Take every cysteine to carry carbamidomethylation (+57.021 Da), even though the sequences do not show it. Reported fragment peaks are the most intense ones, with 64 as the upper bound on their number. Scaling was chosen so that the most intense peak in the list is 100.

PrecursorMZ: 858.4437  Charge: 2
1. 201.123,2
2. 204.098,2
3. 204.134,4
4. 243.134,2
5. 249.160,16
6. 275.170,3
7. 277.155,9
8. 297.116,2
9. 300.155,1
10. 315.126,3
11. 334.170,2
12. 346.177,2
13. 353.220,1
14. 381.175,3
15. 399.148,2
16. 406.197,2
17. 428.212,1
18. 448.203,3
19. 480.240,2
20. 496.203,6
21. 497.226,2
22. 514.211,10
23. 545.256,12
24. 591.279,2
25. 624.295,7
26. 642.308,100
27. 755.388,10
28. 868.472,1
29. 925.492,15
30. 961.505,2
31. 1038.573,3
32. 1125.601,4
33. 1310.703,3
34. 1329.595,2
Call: YLEGQSIGIIPPGEDK
Confidence: high
Modifications: none; Molecular formula: C77H122N18O26; Calculated mass: 1714.8778 Da; Matched intensity: 85%; Bond coverage: 10 of 15; Neutral mass: 1714.873 Da
Explained peaks: 448.203 y(4), 545.256 y(5), 642.308 y(6), 755.388 y(7), 868.472 y(8), 925.492 y(9), 1038.573 y(10), 1125.601 y(11), 1310.703 y(13), 277.155 b(2), 406.197 b(3), 591.279 b(5), 961.505 b(9), 624.295 y(6)-H2O, 249.160 a(2), 201.123 SI internal, 243.134 LE internal, 300.155 LEG internal, 381.175 PPGE internal, 399.148 PGED internal, 428.212 LEGQ internal, 496.203 PPGED internal

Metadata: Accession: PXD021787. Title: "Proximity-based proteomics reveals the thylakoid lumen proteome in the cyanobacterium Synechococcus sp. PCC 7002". The study's record names Synechococcus sp. and Picosynechococcus sp. PCC 7002. Sample details: strain: PCC 7002; material: cells; medium: A+ medium, 37 °C, continuous light; treatment: biotin-phenol 2.5 mM 30 min then H2O2 10 mM 1 min (APEX2 labelling); extract: streptavidin enrichment of biotinylated proteins, on-bead trypsin digest. Proteins were proteolysed with trypsin. Acquisition instrument: Q Exactive HF-X. These are deconvoluted peaks, so an ion of higher charge, the precursor included, can appear at its 1+ m/z.